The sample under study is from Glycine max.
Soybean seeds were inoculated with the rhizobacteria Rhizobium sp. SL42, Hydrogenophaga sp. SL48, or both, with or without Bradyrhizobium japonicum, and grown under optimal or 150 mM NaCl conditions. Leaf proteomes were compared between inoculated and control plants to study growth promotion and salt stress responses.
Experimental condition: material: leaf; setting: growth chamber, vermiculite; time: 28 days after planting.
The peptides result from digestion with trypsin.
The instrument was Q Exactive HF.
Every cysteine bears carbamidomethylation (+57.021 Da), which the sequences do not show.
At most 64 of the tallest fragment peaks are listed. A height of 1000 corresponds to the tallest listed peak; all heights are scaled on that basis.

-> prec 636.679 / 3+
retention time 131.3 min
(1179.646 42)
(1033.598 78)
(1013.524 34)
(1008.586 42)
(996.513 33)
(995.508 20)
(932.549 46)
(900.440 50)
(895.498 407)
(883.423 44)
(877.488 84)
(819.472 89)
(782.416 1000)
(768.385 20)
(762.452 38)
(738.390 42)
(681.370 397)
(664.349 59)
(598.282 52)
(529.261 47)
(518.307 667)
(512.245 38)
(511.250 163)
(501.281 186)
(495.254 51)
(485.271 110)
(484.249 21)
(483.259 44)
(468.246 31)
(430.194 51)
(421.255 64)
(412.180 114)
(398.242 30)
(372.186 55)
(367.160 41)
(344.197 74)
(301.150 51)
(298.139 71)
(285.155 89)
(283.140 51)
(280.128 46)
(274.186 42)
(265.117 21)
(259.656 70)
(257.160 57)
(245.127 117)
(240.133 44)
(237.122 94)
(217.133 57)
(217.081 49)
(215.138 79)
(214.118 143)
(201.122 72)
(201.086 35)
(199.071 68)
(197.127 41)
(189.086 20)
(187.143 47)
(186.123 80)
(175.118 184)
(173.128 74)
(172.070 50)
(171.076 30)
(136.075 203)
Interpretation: ESVNVSLGNLLTYPFVR
Assignment confidence: 99%
Mods: none; From protein: Carbonic anhydrase (LOC100500448, I1K1G3); Position in protein: 275-291; Organism: Glycine max; Observed mass: 1907.015 Da; Order taken from the database: E1-S2, V3-N4, S6-L7, G8-N9
Fragment annotation:
(1179.646 42) y10
(1033.598 78) n/a
(1013.524 34) b10
(1008.586 42) y8
(996.513 33) n/a
(995.508 20) b10-H2O
(932.549 46) n/a
(900.440 50) b9
(895.498 407) y7
(883.423 44) n/a
(877.488 84) y7-H2O
(819.472 89) n/a
(782.416 1000) y6
(768.385 20) b8-H2O
(762.452 38) n/a
(738.390 42) n/a
(681.370 397) y5
(664.349 59) y5-NH3
(598.282 52) b6-H2O
(529.261 47) b5
(518.307 667) y4
(512.245 38) n/a
(511.250 163) b5-H2O
(501.281 186) y4-NH3
(495.254 51) n/a
(485.271 110) n/a
(484.249 21) n/a
(483.259 44) n/a
(468.246 31) n/a
(430.194 51) b4
(421.255 64) y3
(412.180 114) b4-H2O
(398.242 30) internal LGNL
(372.186 55) internal SLGN
(367.160 41) n/a
(344.197 74) internal PFV
(301.150 51) internal SVN
(298.139 71) b3-H2O
(285.155 89) internal LGN
(283.140 51) internal SVN-H2O
(280.128 46) n/a
(274.186 42) y2
(265.117 21) internal TY
(259.656 70) y4++
(257.160 57) y2-NH3
(245.127 117) internal PF
(240.133 44) n/a
(237.122 94) internal TY-CO
(217.133 57) internal PF-CO
(217.081 49) b2
(215.138 79) internal LT
(214.118 143) internal VN
(201.122 72) internal SL
(201.086 35) n/a
(199.071 68) b2-H2O
(197.127 41) internal LT-H2O
(189.086 20) a2
(187.143 47) internal LT-CO
(186.123 80) internal VN-CO
(175.118 184) y1
(173.128 74) internal SL-CO
(172.070 50) internal GN
(171.076 30) n/a
(136.075 203) imm. Y